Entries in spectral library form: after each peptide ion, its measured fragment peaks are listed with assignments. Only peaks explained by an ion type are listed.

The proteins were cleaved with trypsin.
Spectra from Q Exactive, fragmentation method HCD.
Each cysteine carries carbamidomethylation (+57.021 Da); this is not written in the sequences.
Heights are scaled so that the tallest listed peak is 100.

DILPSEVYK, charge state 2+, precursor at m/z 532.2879
84.0447	1	immonium E-H2O
84.0812	6	immonium K-NH3
86.0968	62	immonium L/I
88.0395	3	a1
102.0552	3	immonium E
129.1022	10	y1-H2O
130.0861	3	y1-NH3
136.0755	5	immonium Y
147.1126	7	y1
157.0969	1	int(PS-CO)
167.0810	2	int(PS-H2O)
183.1489	2	int(LP-CO)
185.0916	4	int(PS)
201.1231	100	a2
211.1441	2	int(LP)
217.0819	1	int(SE)
229.1179	46	b2
292.1654	1	y2-H2O
296.1233	5	int(PSE-H2O)
310.1753	8	y2
314.1339	12	int(PSE)
316.1497	3	int(SEV)
342.2028	1	b3
361.6889	14	y6^2
409.2434	4	y3
413.2022	12	int(PSEV)
427.2183	2	int(LPSE)
498.2913	1	a5
526.2856	2	b5
538.2870	2	y4
576.2658	4	int(PSEVY)
625.3174	5	y5
704.3589	1	y6-H2O
722.3704	35	y6
835.4549	9	y7
Reliability: 99%

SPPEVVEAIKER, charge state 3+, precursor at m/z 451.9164
102.0552	6	immonium E
112.0870	2	immonium R-NH3
157.0969	100	a2
158.0926	3	y1-NH3
171.1489	5	int(VV-CO)
175.1187	23	y1
185.0918	25	b2
199.1074	31	int(PE-CO)
199.1435	3	int(VV)
201.1230	7	int(EV-CO)
227.1022	63	int(PE)
229.1179	6	int(EV)
240.1335	2	int(KE-H2O)
258.1443	3	int(KE)
304.1610	6	y2
308.6916	5	y5^2
326.1704	28	int(PEV)
364.2083	2	y6-H2O^2
390.5546	8	y10^3
422.7469	4	y7^2
422.9058	13	y11^3
425.2384	6	int(PEVV)
432.2559	16	y3
472.2828	10	y8^2
527.7970	4	y9-H2O^2
536.8026	5	y9^2
545.3399	9	y4
554.2809	2	int(PEVVE)
585.3293	27	y10^2
616.3767	20	y5
727.4080	2	y6-H2O
745.4186	28	y6
844.4869	29	y7
943.5551	24	y8
1072.5977	11	y9
Reliability: 99%

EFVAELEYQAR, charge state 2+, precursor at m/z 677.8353
101.0713	5	immonium Q
102.0552	11	a1
112.0871	2	immonium R-NH3
120.0807	37	immonium F
136.0755	8	immonium Y
143.1177	9	int(VA-CO)
158.0921	5	y1-NH3
171.1125	14	int(VA)
173.0918	5	int(AE-CO)
175.1187	21	y1
201.0868	22	int(AE)
215.1388	5	int(EL-CO)
219.1490	6	int(FV-CO)
243.1335	7	int(EL)
246.1557	9	y2
247.1436	5	int(FV)
249.1230	100	a2
259.1072	20	b2-H2O
277.1178	71	b2
292.1286	5	int(YQ)
300.1550	9	int(VAE)
314.1704	4	int(AEL)
357.1873	5	y3-NH3
358.1753	32	b3-H2O
374.2142	9	y3
376.1866	11	b3
429.2141	8	b4-H2O
443.2141	3	int(AELE)
447.2222	4	b4
520.2488	4	y4-NH3
537.2773	32	y4
558.2554	3	b5-H2O
648.3085	3	y5-H2O
666.3195	36	y5
762.3754	2	y6-NH3
779.4031	53	y6
890.4343	7	y7-H2O
908.4461	41	y7
962.4651	2	y8-NH3
979.4830	77	y8
1078.5513	25	y9
Reliability: 99%